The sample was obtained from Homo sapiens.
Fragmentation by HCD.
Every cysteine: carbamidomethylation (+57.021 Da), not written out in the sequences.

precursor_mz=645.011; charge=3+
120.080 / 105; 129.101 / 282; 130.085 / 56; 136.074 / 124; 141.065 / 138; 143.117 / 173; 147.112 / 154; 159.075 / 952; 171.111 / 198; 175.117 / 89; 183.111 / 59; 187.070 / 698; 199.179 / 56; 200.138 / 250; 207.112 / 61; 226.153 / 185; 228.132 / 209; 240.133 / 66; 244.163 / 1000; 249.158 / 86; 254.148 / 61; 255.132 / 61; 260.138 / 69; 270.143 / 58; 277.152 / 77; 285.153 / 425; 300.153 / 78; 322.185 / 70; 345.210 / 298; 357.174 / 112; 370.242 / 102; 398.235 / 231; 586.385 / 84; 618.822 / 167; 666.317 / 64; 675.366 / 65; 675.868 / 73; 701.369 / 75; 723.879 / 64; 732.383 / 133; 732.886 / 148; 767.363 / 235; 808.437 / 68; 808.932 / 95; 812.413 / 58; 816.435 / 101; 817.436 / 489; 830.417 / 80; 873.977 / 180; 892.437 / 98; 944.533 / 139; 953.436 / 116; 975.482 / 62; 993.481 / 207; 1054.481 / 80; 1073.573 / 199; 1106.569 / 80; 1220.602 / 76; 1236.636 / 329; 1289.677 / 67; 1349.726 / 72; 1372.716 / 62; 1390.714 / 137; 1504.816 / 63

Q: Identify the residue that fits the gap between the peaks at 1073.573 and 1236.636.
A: Here the gap is 163.063, a match for tyrosine (Y) with its residue mass of 163.063.

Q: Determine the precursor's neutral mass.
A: It comes to 1932.011 Da, via (m/z − 1.00728) × 3.

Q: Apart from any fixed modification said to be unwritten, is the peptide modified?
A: No, none.

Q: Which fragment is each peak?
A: 244.16 -> y2, 159.08 -> a2, 187.07 -> b2, 817.44 -> y14^2, 285.15 -> int GLN, 1236.64 -> y10, 345.21 -> y3, 129.10 -> y1-18, 200.14 -> int LN-28, 398.24 -> int LGLN, 228.13 -> int LN, 1073.57 -> y9, 171.11 -> int LG, 226.15 -> y2-18, 873.98 -> y15^2, 143.12 -> int LG-28, 618.82 -> y10^2, 147.11 -> y1, 732.89 -> y12^2 iso1, 944.53 -> y8, 732.38 -> y12^2, 136.07 -> imm Y, 357.17 -> b4, 816.44 -> y7, 808.93 -> y14-18^2 iso1, 249.16 -> int IY-28, 586.39 -> y5, 300.15 -> b3, 277.15 -> int IY, 675.87 -> y11^2 iso1, 1349.73 -> y11, 808.44 -> y14-18^2, 675.37 -> y11^2, 130.09 -> y1-17

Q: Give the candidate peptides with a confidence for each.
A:
  DALGLNIYEKDDKLTPK (prob. 99%)

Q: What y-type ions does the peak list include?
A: y1, y2, y3, y5, y7, y8, y9, y10, y11, y12, y14 and y15.

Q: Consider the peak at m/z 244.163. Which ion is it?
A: The ion at m/z 244.163 is y2, corresponding to the last 2 residues (PK), charge 1+.

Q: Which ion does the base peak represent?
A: m/z 244.163 corresponds to y2, i.e. the last 2 residues (PK), charge 1+.

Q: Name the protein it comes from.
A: Ezrin (EZR, P15311), residues 221 to 237.